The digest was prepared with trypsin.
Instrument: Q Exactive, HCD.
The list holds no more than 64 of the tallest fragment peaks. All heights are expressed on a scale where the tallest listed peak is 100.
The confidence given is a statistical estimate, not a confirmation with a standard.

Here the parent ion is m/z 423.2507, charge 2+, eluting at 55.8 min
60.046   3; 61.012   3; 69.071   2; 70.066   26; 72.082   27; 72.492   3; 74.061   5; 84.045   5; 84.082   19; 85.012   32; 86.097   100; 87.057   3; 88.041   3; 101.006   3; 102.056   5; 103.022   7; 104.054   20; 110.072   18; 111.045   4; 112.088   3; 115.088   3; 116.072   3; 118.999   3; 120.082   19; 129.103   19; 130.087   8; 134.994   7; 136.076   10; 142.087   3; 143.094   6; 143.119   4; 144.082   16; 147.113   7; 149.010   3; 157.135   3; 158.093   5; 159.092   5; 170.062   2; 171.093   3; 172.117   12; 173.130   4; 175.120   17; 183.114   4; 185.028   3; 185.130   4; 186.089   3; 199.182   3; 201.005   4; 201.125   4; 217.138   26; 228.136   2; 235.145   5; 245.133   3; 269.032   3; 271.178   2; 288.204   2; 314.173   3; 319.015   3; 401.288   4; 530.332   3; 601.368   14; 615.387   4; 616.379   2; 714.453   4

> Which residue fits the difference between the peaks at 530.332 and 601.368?
The observed gap, 71.036, agrees with the residue mass of alanine (A), 71.037.

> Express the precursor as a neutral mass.
From (m/z − 1.00728) × 2 we get 844.487 Da.

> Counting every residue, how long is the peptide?
Number of residues: 7.

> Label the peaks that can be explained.
84.045 -> E-18 immonium, 86.097 -> L/I immonium, 102.056 -> E immonium, 104.054 -> M immonium, 112.088 -> R-17 immonium, 158.093 -> y1-17, 175.120 -> y1, 217.138 -> a2, 245.133 -> b2, 271.178 -> y2-17, 288.204 -> y2, 314.173 -> internal-LAE, 401.288 -> y3, 530.332 -> y4, 601.368 -> y5, 714.453 -> y6

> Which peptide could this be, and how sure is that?
- MLAELLR, 99%

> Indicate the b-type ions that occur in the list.
b2.

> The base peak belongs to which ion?
The peak at m/z 86.097 comes from L/I immonium, that is, the immonium ion of leucine or isoleucine.